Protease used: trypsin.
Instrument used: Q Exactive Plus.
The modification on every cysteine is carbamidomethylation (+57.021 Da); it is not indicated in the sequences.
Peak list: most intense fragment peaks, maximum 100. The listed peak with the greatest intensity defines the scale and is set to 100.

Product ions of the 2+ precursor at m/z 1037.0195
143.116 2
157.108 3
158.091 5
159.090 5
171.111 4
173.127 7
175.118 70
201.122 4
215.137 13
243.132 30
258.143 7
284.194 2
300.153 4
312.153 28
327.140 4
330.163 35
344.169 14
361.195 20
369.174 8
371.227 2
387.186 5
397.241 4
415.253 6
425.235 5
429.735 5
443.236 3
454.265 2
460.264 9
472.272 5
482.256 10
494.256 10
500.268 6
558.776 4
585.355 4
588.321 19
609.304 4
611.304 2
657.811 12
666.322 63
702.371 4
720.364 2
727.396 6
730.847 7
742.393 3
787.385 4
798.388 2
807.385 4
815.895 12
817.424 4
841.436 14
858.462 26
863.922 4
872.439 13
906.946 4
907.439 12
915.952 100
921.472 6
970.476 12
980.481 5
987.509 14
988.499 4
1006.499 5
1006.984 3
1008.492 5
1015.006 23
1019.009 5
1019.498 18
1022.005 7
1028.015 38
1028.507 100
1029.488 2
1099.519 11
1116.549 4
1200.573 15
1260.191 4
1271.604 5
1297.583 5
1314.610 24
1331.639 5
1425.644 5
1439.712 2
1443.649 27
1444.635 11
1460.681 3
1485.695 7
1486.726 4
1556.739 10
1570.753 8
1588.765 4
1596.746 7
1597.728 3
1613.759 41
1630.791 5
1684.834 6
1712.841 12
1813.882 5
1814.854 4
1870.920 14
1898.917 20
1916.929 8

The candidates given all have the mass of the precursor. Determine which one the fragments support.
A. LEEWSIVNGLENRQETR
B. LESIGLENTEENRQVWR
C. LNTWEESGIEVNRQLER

Pick B, LESIGLENTEENRQVWR. Counting the matched b and y ions gives 6 for A, 28 for B and 3 for C.

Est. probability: 99%
Ion assignments: y1+ = 175.118, y2+ = 361.195, y3+ = 460.264, y4+ = 588.321, y6+ = 858.462, y7+ = 987.509, y8+ = 1116.549, y8++ = 558.776, y9++ = 609.304, y10+ = 1331.639, y10++ = 666.322, y11+ = 1460.681, y11++ = 730.847, y12++ = 787.385, y13+ = 1630.791, y13++ = 815.895, y14++ = 872.439, y15++ = 915.952, y16++ = 980.481, b2+ = 243.132, b3+ = 330.163, b5+ = 500.268, b7+ = 742.393, b13+ = 1485.695, b14+ = 1613.759, b14++ = 807.385, b15+ = 1712.841, b16+ = 1898.917, y1-H2O+ = 157.108, y1-NH3+ = 158.091, y2-NH3+ = 344.169, y3-NH3+ = 443.236, y5-NH3+ = 727.396, y6-NH3+ = 841.436, y7-NH3+ = 970.476, y8-NH3+ = 1099.519, y9-NH3+ = 1200.573, y10-NH3+ = 1314.610, y10-NH3++ = 657.811, y11-NH3+ = 1443.649, y12-NH3+ = 1556.739, y14-NH3++ = 863.922, y15-NH3+ = 1813.882, y15-H2O++ = 906.946, y15-NH3++ = 907.439, b3-H2O+ = 312.153, b4-H2O+ = 425.235, b5-H2O+ = 482.256, b14-NH3+ = 1596.746, b14-H2O++ = 798.388, a2+ = 215.137, a5+ = 472.272, a15+ = 1684.834, a16+ = 1870.920, precursor-H2O++ = 1028.015, precursor-NH3++ = 1028.507, IG-CO internal = 143.116, IG internal = 171.111, SI-CO internal = 173.127, SI internal = 201.122, SIG internal = 258.143, IGL internal = 284.194, GLE internal = 300.153, SIGL internal = 371.227, ESIG internal = 387.186, immonium W = 159.090